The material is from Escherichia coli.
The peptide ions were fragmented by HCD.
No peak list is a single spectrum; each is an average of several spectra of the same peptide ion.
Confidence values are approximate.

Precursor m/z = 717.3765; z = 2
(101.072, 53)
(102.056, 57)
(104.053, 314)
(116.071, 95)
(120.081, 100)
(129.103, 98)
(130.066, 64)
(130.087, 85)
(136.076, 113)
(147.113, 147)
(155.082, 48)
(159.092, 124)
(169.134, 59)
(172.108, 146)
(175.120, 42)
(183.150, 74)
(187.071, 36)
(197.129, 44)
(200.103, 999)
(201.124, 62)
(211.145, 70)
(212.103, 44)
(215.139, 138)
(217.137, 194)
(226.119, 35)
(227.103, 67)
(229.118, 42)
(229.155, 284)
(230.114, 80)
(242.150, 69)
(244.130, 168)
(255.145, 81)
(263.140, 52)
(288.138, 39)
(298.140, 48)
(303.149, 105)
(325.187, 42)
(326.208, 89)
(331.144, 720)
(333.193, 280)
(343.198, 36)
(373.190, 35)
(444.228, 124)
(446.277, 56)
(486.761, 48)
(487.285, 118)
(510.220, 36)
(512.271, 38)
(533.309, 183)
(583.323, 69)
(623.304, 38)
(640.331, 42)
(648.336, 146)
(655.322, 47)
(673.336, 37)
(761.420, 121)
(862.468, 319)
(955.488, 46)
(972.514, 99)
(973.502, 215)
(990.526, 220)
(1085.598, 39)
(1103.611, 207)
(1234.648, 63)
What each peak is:
m/z 147.113: y1 +K
m/z 333.193: y2 +W
m/z 446.277: y3 +L
m/z 533.309: y4 +S
m/z 648.336: y5 +D
m/z 761.420: y6 +L
m/z 862.468: y7 +T
m/z 990.526: y8 +Q
m/z 1103.611: y9 +L
m/z 1234.648: y10 +M
m/z 200.103: b2 +[+43.0058]-GV
m/z 331.144: b3 +M
m/z 444.228: b4 +L
m/z 673.336: b6 +QT
m/z 129.103: y1-H2O
m/z 130.087: y1-NH3
m/z 972.514: y8-H2O
m/z 973.502: y8-NH3
m/z 486.761: y8-H2O 2+
m/z 1085.598: y9-H2O
m/z 655.322: b6-H2O
m/z 172.108: a2
m/z 303.149: a3
m/z 197.129: internal TL-H2O
m/z 201.124: internal SL
m/z 212.103: internal QT-H2O
m/z 215.139: internal TL
m/z 229.118: internal LD
m/z 230.114: internal QT
m/z 242.150: internal LQ
m/z 325.187: internal LQT-H2O
m/z 343.198: internal LQT
m/z 373.190: internal MLQ
m/z 101.072: Q immonium
m/z 104.053: M immonium
m/z 159.092: W immonium
Peptide call: [+43.0058]-GVMLQTLDSLWK [very strong]
Mods: carbamylation on the N-terminus; Formula: C64H104N16O19S; Calculated monoisotopic mass: 1432.7384 Da; Protein: Protein translocase subunit SecA (secA, P10408); Protein positions: 765-776; Species: Escherichia coli